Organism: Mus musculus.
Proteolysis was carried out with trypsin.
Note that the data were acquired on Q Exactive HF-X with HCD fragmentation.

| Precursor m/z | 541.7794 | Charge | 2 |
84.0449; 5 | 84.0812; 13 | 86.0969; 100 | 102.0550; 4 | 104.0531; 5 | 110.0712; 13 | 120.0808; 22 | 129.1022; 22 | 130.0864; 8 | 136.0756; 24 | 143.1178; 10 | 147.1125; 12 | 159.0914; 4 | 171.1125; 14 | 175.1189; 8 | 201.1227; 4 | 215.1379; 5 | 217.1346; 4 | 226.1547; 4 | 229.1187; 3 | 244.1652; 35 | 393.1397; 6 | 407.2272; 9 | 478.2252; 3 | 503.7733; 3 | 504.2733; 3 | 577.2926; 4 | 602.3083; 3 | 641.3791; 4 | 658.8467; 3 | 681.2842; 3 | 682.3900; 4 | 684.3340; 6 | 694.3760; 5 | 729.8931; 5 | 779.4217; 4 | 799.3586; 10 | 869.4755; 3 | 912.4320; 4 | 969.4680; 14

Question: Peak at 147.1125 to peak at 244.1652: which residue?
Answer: Gap 97.0527: proline (P), residue mass 97.0528.

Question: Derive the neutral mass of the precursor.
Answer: 1081.544 Da, i.e. (m/z − 1.00728) × 2.

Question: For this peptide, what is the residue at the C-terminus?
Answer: Lysine [K].

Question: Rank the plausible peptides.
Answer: LGLDNYYPK
Assignment confidence: 99%

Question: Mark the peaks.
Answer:
- 147.1125: y1
- 244.1652: y2
- 407.2272: y3
- 684.3340: y5
- 799.3586: y6
- 969.4680: y8
- 171.1125: b2
- 129.1022: y1-H2O
- 130.0864: y1-NH3
- 226.1547: y2-H2O
- 143.1178: a2
- 201.1227: int(LD-CO)
- 229.1187: int(LD)
- 393.1397: int(DNY)
- 84.0812: Imm-K-NH3
- 86.0969: Imm-L/I
- 136.0756: Imm-Y

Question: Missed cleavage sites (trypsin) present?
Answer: No missed cleavages.

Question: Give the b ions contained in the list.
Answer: b2.